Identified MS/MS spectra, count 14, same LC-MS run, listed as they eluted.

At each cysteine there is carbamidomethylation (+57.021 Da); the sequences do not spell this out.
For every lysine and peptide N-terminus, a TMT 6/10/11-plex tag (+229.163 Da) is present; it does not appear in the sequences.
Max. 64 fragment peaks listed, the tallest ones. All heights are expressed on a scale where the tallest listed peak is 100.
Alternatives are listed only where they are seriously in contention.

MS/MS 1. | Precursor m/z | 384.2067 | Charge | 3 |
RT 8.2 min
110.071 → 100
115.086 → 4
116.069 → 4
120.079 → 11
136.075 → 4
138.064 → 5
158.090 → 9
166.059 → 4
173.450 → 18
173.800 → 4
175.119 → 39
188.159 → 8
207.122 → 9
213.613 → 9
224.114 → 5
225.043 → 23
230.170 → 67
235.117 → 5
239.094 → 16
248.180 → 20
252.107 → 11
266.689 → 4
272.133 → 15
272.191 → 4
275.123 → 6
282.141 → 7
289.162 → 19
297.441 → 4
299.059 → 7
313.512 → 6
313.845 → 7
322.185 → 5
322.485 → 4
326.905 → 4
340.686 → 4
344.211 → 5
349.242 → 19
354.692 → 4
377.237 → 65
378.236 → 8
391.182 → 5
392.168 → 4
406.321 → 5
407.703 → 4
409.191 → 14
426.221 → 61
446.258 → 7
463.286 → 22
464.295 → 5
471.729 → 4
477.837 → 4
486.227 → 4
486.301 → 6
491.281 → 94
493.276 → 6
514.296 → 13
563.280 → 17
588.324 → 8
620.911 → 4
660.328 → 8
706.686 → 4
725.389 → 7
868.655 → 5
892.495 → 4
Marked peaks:
110.071: immonium H
491.281: b(2)
230.170: intact tag
377.237: b(1)
426.221: y(3)
175.119: y(1)
463.286: a(2)
289.162: y(2)
349.242: a(1)
563.280: y(4)
272.133: y(2)-NH3
409.191: y(3)-NH3
252.107: internal HN
120.079: immonium F
213.613: y(3)++
207.122: internal PH-CO
158.090: y(1)-NH3
660.328: y(5)
588.324: b(3)
282.141: y(4)++
725.389: b(4)
275.123: internal HH
235.117: internal PH
224.114: internal HN-CO
354.692: b(4)-NH3++
Assignment: FNPHHNR, 0.99
Monoisotopic mass: 1149.5995 Da; Precursor error: -1.0 ppm; Precursor neutral mass: 1149.598 Da

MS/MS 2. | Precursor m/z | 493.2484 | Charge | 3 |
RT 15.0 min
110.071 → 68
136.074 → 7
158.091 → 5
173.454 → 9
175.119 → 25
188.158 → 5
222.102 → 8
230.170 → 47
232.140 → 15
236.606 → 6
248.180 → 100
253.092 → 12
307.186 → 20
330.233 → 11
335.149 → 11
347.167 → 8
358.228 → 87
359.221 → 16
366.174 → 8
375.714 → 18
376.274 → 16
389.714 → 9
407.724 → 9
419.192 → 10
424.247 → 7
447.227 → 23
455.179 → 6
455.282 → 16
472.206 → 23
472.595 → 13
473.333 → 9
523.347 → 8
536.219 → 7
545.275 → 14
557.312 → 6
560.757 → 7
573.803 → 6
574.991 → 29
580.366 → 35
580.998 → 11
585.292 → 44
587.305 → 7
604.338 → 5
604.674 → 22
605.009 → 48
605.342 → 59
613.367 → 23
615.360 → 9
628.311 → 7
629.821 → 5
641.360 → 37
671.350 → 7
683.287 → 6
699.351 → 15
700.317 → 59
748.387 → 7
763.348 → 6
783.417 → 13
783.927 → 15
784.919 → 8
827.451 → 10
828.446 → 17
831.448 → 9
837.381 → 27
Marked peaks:
358.228: b(1)
110.071: immonium H
700.317: y(5)
230.170: intact tag
585.292: y(4)
641.360: b(3)
837.381: y(6)
175.119: y(1)
472.206: y(3)
447.227: b(5)++
613.367: a(3)
455.282: b(2)
253.092: internal HD
330.233: a(1)
335.149: y(2)
419.192: y(6)++
389.714: b(4)++
366.174: internal HDL
560.757: y(8)++
236.606: y(3)++
455.179: y(3)-NH3
683.287: y(5)-NH3
158.091: y(1)-NH3
Assignment: QPWHDLHCR, 0.99
Monoisotopic mass: 1476.7247 Da; Precursor error: -0.9 ppm; Precursor neutral mass: 1476.723 Da

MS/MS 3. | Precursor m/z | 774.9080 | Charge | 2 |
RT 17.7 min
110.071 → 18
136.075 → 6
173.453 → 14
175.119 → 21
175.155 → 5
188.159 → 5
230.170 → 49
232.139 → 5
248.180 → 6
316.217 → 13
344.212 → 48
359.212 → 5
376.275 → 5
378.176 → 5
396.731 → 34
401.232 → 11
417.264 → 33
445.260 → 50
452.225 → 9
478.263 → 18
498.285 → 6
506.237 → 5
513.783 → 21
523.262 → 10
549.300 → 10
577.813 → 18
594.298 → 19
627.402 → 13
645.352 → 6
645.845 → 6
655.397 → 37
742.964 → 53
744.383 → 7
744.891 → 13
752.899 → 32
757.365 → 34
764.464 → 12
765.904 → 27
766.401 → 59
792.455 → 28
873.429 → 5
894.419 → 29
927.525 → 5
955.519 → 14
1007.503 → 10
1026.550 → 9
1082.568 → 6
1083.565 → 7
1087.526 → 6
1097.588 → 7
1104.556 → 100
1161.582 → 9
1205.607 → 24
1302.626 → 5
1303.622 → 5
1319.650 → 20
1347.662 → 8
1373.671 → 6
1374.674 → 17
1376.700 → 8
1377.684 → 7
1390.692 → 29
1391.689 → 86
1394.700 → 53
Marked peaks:
1104.556: y(10)
766.401: parent-NH3++
445.260: b(2)
230.170: intact tag
344.212: b(1)
655.397: b(4)
757.365: y(7)
417.264: a(2)
894.419: y(8)
792.455: b(5)
765.904: parent-H2O++
1205.607: y(11)
175.119: y(1)
513.783: b(7)++
594.298: y(6)
110.071: immonium H
478.263: b(6)++
577.813: b(9)++
955.519: b(6)
627.402: a(4)
316.217: a(1)
764.464: a(5)
523.262: y(5)
549.300: b(8)++
1007.503: y(9)
452.225: y(4)
1026.550: b(7)
1097.588: b(8)
136.075: immonium Y
1087.526: y(10)-NH3
506.237: y(5)-NH3
232.139: y(2)
378.176: y(3)-NH3
927.525: a(6)
Assignment: NTPLHYAAGYGR, 0.99
Monoisotopic mass: 1547.8048 Da; Precursor error: -2.1 ppm; Precursor neutral mass: 1547.801 Da

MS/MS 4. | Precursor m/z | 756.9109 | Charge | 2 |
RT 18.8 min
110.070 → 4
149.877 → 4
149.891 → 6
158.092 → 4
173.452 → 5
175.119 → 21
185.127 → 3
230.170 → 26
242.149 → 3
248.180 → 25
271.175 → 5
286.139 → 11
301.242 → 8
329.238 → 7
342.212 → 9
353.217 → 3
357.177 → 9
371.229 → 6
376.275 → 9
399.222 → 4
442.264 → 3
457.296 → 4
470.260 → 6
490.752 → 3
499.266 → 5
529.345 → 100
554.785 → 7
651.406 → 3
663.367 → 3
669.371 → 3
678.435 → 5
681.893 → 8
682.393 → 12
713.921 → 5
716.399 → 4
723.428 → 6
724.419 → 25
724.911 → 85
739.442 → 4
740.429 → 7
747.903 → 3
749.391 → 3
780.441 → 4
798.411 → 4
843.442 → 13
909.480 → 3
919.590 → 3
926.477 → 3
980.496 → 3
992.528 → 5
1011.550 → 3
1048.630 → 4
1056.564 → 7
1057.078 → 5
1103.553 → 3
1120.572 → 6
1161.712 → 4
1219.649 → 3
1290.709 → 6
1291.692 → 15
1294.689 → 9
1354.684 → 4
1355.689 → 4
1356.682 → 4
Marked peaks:
724.911: parent-CH4SO++
230.170: intact tag
376.275: y(1)
301.242: a(1)
329.238: b(1)
992.528: y(6)-CH4SO
457.296: b(2)
780.441: y(4)
926.477: b(6)-CH4SO
651.406: y(3)
669.371: b(4)-CH4SO
909.480: y(5)
747.903: parent-H2O++
Assignment: VQM(+15.99)EEQFK, 0.90
Monoisotopic mass: 1511.8060 Da; Precursor error: +0.8 ppm; Precursor neutral mass: 1511.807 Da

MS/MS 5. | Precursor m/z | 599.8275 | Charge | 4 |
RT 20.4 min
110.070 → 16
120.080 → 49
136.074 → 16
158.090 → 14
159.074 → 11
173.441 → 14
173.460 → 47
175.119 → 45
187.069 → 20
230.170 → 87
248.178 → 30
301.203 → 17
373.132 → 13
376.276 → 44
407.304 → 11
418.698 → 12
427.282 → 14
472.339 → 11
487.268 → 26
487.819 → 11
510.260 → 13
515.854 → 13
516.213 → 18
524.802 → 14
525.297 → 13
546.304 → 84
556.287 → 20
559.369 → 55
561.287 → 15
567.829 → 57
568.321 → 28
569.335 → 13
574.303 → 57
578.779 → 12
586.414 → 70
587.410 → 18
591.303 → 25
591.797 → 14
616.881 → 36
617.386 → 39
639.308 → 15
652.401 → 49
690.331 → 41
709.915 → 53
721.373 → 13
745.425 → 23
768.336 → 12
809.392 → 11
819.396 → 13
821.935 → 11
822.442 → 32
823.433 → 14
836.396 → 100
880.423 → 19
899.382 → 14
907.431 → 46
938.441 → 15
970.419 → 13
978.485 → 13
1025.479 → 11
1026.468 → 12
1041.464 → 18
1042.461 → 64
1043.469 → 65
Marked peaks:
836.396: b(5)
230.170: intact tag
546.304: a(3)
586.414: y(3)
574.303: b(3)
559.369: y(6)++
709.915: y(9)++
120.080: immonium F
652.401: y(8)++
907.431: b(6)
376.276: y(1)
617.386: y(7)++ isotope
616.881: y(7)++
487.268: b(2)
745.425: y(10)++
556.287: b(3)-H2O
187.069: internal DA
515.854: y(5)++
373.132: internal DAAD
721.373: b(4)
978.485: b(7)
472.339: y(4)++
159.074: internal DA-CO
Assignment: EQSFDAADADSSKPIK, 0.99
Monoisotopic mass: 2395.2840 Da; Precursor error: -1.3 ppm; Precursor neutral mass: 2395.281 Da
Probable co-eluting peptide: AMEEFTSR [z=2] - y(1) 175.119, b(3) 561.287, y(5) 639.308, b(4) 690.331, b(7) 1025.479

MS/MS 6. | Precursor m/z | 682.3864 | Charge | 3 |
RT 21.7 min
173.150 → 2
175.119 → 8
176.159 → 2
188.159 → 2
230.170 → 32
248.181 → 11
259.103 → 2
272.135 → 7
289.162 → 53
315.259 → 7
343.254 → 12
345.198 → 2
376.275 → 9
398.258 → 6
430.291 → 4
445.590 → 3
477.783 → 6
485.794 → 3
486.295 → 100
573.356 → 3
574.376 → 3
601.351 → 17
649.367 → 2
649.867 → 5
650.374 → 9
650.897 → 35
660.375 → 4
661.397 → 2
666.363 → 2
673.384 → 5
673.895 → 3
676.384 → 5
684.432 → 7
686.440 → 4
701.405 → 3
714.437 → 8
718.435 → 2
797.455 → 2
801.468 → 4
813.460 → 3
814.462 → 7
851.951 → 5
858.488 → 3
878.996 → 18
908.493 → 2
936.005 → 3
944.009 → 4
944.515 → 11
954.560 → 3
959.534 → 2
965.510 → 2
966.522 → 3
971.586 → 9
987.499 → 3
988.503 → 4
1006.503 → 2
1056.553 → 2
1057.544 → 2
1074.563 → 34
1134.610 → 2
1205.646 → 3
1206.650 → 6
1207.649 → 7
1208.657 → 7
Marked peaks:
486.295: y(6)++
289.162: y(2)
1074.563: b(9)
230.170: intact tag
878.996: b(13)++
601.351: b(4)
343.254: b(1)
971.586: y(6)
175.119: y(1)
714.437: b(5)
315.259: a(1)
272.135: y(2)-NH3
477.783: y(6)-NH3++
851.951: y(14)++
676.384: parent-H2O+++
801.468: b(6)
430.291: b(2)
686.440: a(5)
858.488: b(7)
954.560: y(6)-NH3
573.356: a(4)
1057.544: b(9)-NH3
666.363: y(10)++
959.534: b(8)
1056.553: b(9)-H2O
259.103: internal SGN
Assignment: LSGNISGTDPLKDNR, 0.99
Monoisotopic mass: 2044.1319 Da; Precursor error: +2.7 ppm; Precursor neutral mass: 2044.137 Da

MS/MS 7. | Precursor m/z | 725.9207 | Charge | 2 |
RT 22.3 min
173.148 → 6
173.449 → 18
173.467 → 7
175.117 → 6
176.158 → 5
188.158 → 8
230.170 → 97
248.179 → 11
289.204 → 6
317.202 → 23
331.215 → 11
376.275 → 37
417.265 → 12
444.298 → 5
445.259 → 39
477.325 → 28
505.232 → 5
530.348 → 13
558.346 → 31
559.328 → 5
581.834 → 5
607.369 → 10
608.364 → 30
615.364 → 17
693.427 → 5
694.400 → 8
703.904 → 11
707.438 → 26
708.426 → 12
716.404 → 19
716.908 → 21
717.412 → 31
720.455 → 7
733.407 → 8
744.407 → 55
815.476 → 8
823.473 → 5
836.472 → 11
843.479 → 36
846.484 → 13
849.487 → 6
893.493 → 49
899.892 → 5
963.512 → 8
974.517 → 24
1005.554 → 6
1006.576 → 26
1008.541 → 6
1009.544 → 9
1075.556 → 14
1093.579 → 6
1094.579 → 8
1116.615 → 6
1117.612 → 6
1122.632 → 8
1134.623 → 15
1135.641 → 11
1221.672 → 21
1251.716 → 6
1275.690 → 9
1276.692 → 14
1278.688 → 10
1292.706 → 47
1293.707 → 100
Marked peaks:
230.170: intact tag
744.407: b(5)
893.493: y(6)
445.259: b(2)
376.275: y(1)
843.479: b(6)
558.346: b(3)
717.412: parent-NH3++
608.364: y(3)
477.325: y(2)
1006.576: y(7)
707.438: y(4)
974.517: b(7)
317.202: b(1)
716.908: parent-H2O++
615.364: b(4)
1134.623: y(8)
1075.556: b(8)
530.348: a(3)
417.265: a(2)
836.472: y(5)
815.476: a(6)
1117.612: y(8)-NH3
1116.615: y(8)-H2O
289.204: a(1)
Assignment: SQLGEVMTK, 0.99
Monoisotopic mass: 1449.8267 Da; Precursor error: +0.1 ppm; Precursor neutral mass: 1449.827 Da

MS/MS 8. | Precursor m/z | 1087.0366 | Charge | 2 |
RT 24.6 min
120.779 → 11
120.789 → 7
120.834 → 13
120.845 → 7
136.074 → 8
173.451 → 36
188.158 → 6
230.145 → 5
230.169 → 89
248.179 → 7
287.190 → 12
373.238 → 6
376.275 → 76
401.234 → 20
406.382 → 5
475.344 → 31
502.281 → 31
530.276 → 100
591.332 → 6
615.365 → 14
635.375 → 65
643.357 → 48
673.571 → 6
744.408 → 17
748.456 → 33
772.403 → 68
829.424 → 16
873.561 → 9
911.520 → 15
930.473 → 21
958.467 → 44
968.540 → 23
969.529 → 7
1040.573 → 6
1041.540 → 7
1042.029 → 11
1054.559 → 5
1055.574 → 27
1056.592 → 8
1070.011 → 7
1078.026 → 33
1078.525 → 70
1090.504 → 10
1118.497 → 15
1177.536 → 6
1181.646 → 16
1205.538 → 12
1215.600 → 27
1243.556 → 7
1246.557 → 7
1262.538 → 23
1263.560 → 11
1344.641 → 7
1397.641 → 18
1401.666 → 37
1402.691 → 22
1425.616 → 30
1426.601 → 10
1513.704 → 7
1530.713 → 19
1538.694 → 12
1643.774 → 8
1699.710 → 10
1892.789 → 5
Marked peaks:
530.276: b(3)
230.169: intact tag
376.275: y(1)
1078.525: parent-NH3++
772.403: b(5)
635.375: y(3)
643.357: b(4)
958.467: b(7)
1401.666: y(10)
1078.026: parent-H2O++
748.456: y(4)
475.344: y(2)
502.281: a(3)
1425.616: b(11)
1215.600: y(8)
1055.574: y(7)
968.540: y(6)
1262.538: b(10)
930.473: a(7)
401.234: b(2)
1530.713: y(11)
744.408: a(5)
829.424: b(6)
911.520: y(5)
1118.497: b(8)
615.365: a(4)
1538.694: b(12)
1205.538: b(9)
287.190: b(1)
1090.504: a(8)
136.074: immonium Y
1344.641: y(9)
373.238: a(2)
1177.536: a(9)
Assignment: GNEIEGECSGYLCVK, 0.99
Monoisotopic mass: 2172.0597 Da; Precursor error: -0.5 ppm; Precursor neutral mass: 2172.059 Da

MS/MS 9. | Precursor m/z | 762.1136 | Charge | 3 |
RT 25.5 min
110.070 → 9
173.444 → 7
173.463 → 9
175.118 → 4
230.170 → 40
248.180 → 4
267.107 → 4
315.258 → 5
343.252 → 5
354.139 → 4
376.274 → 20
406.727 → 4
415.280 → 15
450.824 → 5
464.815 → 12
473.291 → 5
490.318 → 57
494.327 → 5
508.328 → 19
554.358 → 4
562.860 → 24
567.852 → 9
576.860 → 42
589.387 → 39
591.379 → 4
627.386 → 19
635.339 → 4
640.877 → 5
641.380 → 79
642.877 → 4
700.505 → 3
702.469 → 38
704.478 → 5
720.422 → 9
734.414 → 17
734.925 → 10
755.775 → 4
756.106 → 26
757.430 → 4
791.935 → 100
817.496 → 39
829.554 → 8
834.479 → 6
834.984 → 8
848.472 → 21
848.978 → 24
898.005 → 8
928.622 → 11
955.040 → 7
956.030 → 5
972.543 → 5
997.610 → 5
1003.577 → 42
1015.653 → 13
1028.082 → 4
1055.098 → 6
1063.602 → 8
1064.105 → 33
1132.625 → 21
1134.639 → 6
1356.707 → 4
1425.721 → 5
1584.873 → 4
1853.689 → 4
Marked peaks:
791.935: b(9)++
641.380: b(7)++
490.318: y(2)
576.860: b(6)++
1003.577: y(6)
230.170: intact tag
817.496: y(5)
589.387: y(3)
702.469: y(4)
756.106: parent-H2O+++
848.978: b(10)++ isotope
1132.625: y(7)
848.472: b(10)++
376.274: y(1)
508.328: b(5)++
734.414: b(8)++
415.280: b(3)++
1015.653: b(5)
464.815: b(4)++
928.622: b(4)
567.852: b(6)-H2O++
110.070: immonium H
829.554: b(3)
898.005: b(11)++
955.040: b(12)++
315.258: a(1)
343.252: b(1)
473.291: y(2)-NH3
354.139: internal SHE
635.339: y(8)++
267.107: internal HE
1356.707: y(9)
700.505: b(2)
Assignment: IKEVSHEWDLVNK, 0.99
Monoisotopic mass: 2283.3196 Da; Precursor error: -0.3 ppm; Precursor neutral mass: 2283.319 Da

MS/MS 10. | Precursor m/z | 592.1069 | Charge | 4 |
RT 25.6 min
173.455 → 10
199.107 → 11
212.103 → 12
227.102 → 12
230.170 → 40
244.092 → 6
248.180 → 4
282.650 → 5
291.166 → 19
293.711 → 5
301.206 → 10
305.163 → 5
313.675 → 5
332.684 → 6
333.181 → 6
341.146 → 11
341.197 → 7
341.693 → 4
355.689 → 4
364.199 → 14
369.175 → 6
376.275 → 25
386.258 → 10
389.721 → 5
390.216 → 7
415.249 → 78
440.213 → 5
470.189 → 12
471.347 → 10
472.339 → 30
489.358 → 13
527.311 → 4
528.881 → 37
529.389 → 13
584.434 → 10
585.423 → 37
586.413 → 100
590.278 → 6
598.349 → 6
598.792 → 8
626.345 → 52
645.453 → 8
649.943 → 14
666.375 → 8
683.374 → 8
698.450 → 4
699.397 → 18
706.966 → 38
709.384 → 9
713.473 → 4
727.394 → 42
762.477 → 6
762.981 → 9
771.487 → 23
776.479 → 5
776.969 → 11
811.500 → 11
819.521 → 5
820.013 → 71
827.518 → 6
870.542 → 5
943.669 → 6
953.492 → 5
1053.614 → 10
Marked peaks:
586.413: y(3)
415.249: b(2)
820.013: y(10)++
626.345: b(4)
727.394: b(5)
230.170: intact tag
706.966: y(8)++
585.423: y(6)++
528.881: y(5)++
472.339: y(4)++
376.275: y(1)
771.487: y(9)++
699.397: a(5)
649.943: y(7)++
489.358: y(2)
227.102: internal PE
212.103: internal NP
470.189: internal PENE
341.146: internal PEN
811.500: y(10)-NH3++
199.107: internal TP
301.206: b(1)
584.434: internal LLK
471.347: y(2)-H2O
762.981: y(9)-H2O++ isotope
709.384: b(5)-H2O
762.477: y(9)-H2O++
598.349: a(4)
244.092: internal EN
943.669: y(4)
953.492: b(7)
870.542: y(11)++
293.711: y(3)++
713.473: internal ELLK
698.450: y(8)-NH3++
Assignment: ANPNTPENELLKPLK, 0.99
Monoisotopic mass: 2364.3985 Da; Precursor error: -0.0 ppm; Precursor neutral mass: 2364.398 Da

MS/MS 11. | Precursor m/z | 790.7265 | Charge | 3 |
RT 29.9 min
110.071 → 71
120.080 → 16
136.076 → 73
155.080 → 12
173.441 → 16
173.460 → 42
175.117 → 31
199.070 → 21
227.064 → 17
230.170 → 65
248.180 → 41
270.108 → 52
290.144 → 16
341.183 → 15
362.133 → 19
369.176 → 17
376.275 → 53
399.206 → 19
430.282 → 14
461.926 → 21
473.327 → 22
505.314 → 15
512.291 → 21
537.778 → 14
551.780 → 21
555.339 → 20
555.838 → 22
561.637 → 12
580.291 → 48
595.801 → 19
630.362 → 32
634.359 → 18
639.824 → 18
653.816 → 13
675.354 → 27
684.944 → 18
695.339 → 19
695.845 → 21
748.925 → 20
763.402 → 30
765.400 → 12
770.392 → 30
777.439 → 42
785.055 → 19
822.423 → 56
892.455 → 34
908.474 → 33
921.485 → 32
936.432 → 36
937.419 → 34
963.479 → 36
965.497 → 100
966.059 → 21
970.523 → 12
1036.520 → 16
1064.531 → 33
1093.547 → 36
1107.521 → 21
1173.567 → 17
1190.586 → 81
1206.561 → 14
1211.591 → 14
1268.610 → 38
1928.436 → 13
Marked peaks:
965.497: b(7)
110.071: immonium H
230.170: intact tag
376.275: y(1)
580.291: b(9)++
777.439: b(5)
1268.610: y(9)
963.479: y(6)
892.455: y(5)
1064.531: y(7)
908.474: b(6)
630.362: b(4)
763.402: y(4)
473.327: a(3)
551.780: b(8)++
695.845: b(11)-H2O++ isotope
695.339: b(11)-H2O++
785.055: parent-NH3+++
634.359: y(3)
120.080: immonium F
505.314: y(2)
1211.591: y(8)
430.282: b(2)
653.816: b(10)++
Assignment: SLAEFMGHGFTAEEEEK, 0.99
Monoisotopic mass: 2369.1615 Da; Precursor error: -1.6 ppm; Precursor neutral mass: 2369.158 Da

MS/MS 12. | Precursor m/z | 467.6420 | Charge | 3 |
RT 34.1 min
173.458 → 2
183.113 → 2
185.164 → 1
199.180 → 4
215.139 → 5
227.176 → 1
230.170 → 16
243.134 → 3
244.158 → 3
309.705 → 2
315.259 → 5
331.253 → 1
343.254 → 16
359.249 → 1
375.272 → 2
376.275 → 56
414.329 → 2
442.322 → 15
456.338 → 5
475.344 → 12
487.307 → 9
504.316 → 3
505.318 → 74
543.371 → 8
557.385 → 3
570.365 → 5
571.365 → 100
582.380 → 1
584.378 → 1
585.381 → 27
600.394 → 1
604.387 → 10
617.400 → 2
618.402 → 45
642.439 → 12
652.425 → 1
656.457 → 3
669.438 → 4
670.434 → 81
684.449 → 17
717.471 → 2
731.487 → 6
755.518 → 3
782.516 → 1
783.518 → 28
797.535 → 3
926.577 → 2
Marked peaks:
571.365: b(3)
670.434: b(4)
505.318: y(2)
376.275: y(1)
618.402: y(3)
783.518: b(5)
230.170: intact tag
343.254: b(1)
442.322: b(2)
642.439: a(4)
487.307: y(2)-H2O
543.371: a(3)
731.487: y(4)
315.259: a(1)
215.139: internal LE-CO
199.180: internal LL-CO
244.158: y(2)-H2O++
243.134: internal LE
755.518: a(5)
414.329: a(2)
309.705: y(3)++
227.176: internal LL
600.394: y(3)-H2O
652.425: b(4)-H2O
359.249: y(1)-NH3
Assignment: LVEVLLEK, 0.99
Monoisotopic mass: 1399.9056 Da; Precursor error: -1.0 ppm; Precursor neutral mass: 1399.904 Da

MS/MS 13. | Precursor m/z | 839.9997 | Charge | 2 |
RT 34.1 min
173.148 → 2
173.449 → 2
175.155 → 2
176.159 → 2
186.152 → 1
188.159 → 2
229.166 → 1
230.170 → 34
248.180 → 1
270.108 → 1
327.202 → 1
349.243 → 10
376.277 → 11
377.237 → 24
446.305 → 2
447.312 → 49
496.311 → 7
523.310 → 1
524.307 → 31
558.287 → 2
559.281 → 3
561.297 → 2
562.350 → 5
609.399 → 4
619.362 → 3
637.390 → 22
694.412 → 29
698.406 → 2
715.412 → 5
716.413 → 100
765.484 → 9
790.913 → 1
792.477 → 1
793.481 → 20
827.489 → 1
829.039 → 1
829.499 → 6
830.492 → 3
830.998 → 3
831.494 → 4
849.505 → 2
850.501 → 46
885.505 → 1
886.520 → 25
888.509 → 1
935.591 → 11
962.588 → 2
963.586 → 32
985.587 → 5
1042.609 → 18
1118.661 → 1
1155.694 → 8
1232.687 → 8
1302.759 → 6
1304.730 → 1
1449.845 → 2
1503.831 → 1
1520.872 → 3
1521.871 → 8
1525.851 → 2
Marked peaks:
716.413: y(5)
447.312: y(2)
850.501: b(6)
230.170: intact tag
963.586: b(7)
524.307: b(2)
694.412: b(4)
886.520: y(7)
377.237: b(1)
637.390: b(3)
793.481: b(5)
1042.609: y(9)
935.591: a(7)
376.277: y(1)
349.243: a(1)
765.484: a(5)
1155.694: y(10)
1232.687: b(10)
496.311: a(2)
1302.759: y(11)
829.499: y(6)
985.587: y(8)
609.399: a(3)
831.494: parent-NH3++
830.998: parent-H2O++
619.362: y(4)
698.406: y(5)-H2O
270.108: internal PGD
327.202: internal LGVG
Assignment: FFLGVGIPGDAK, 0.99
Monoisotopic mass: 1677.9860 Da; Precursor error: -0.7 ppm; Precursor neutral mass: 1677.985 Da

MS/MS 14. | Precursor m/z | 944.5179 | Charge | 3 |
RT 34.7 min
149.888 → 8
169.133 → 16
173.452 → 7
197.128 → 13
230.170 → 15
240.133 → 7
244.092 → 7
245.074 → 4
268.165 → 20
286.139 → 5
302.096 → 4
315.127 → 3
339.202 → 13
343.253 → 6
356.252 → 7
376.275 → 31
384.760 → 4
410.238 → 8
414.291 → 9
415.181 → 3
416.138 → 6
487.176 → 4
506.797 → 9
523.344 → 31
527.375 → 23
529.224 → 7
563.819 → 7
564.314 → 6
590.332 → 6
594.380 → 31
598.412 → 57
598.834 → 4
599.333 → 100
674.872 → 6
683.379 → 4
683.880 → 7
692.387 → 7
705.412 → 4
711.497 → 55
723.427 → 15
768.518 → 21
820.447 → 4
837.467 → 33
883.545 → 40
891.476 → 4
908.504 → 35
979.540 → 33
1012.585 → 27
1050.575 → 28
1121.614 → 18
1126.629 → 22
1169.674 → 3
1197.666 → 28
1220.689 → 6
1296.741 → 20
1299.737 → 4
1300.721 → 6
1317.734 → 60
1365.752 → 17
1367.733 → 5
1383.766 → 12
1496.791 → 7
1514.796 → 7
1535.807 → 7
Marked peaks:
1317.734: y(11)
598.412: b(4)
711.497: b(5)
883.545: b(7)
908.504: y(6)
837.467: y(5)
979.540: y(7)
376.275: y(1)
523.344: y(2)
594.380: y(3)
1050.575: y(8)
1197.666: b(10)
1012.585: b(8)
527.375: b(3)
1126.629: b(9)
768.518: b(6)
268.165: internal PVA
1296.741: b(11)
1121.614: y(9)
1365.752: b(12)-H2O
169.133: internal PV-CO
723.427: y(4)
230.170: intact tag
197.128: internal PV
339.202: internal PVAA
1383.766: b(12)
414.291: b(2)
410.238: internal PVAAA
1535.807: y(13)
1496.791: b(13)-H2O
244.092: internal EN
1514.796: b(13)
416.138: internal GDEN
1220.689: y(10)
343.253: b(1)
286.139: internal LGD
891.476: y(6)-NH3
705.412: y(4)-H2O
302.096: internal GDE
820.447: y(5)-NH3
1169.674: a(10)
315.127: internal ENA
415.181: internal LGDE
Assignment: LALALGDENAVSMPVAAAANEAFK, 0.99
Monoisotopic mass: 2830.5305 Da; Precursor error: +0.5 ppm; Precursor neutral mass: 2830.532 Da

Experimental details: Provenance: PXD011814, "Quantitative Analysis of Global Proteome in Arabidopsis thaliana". organism=Arabidopsis thaliana. Sample conditions: material: seedling. Peptides were produced with trypsin as the protease. Measured on Q Exactive (HCD).